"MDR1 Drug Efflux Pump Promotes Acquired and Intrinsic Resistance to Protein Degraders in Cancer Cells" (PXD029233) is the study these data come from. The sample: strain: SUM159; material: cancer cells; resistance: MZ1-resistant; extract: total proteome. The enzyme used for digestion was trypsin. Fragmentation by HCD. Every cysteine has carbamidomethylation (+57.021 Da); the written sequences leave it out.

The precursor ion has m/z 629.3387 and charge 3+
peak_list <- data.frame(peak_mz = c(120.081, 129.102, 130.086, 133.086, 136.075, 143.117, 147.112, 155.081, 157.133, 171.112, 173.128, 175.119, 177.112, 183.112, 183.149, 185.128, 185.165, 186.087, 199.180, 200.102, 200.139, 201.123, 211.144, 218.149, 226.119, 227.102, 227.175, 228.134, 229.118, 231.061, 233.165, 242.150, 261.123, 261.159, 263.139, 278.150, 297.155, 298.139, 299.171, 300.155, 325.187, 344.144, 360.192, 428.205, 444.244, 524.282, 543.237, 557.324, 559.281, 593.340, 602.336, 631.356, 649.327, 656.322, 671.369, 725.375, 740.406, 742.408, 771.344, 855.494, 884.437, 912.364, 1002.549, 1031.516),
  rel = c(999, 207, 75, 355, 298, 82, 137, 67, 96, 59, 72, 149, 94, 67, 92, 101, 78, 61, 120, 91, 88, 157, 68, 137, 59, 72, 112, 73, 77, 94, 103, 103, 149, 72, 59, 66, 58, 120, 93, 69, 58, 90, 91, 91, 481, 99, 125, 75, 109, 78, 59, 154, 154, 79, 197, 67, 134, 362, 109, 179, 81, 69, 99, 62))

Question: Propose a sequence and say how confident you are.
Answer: DDIQALDIFLANLPEAK, probability 0.99

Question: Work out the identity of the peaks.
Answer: 120.081 -> imm(F), 129.102 -> y1-H2O, 130.086 -> y1-NH3, 147.112 -> y1, 157.133 -> int. AL-CO, 183.149 -> int. LP-CO, 185.128 -> int. AL, 186.087 -> int. AN, 200.102 -> int. QA, 200.139 -> y2-H2O, 201.123 -> y2-NH3, 211.144 -> int. LP, 218.149 -> y2, 227.102 -> int. PE, 228.134 -> int. NL, 229.118 -> int. DI, 231.061 -> b2, 233.165 -> int. IF-CO, 242.150 -> int. IQ, 261.159 -> int. IF, 298.139 -> int. PEA, 299.171 -> int. LAN, 300.155 -> int. ALD, 325.187 -> int. NLP, 344.144 -> b3, 444.244 -> y4, 543.237 -> b5, 557.324 -> y5, 656.322 -> b6, 671.369 -> y6, 725.375 -> y7-NH3, 742.408 -> y7, 771.344 -> b7, 855.494 -> y8, 884.437 -> b8, 1002.549 -> y9, 1031.516 -> b9

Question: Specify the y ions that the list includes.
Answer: y1, y2, y4, y5, y6, y7, y8 and y9.

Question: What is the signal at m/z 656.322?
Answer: At m/z 656.322: b6, corresponding to the first 6 residues (DDIQAL), charge 1+.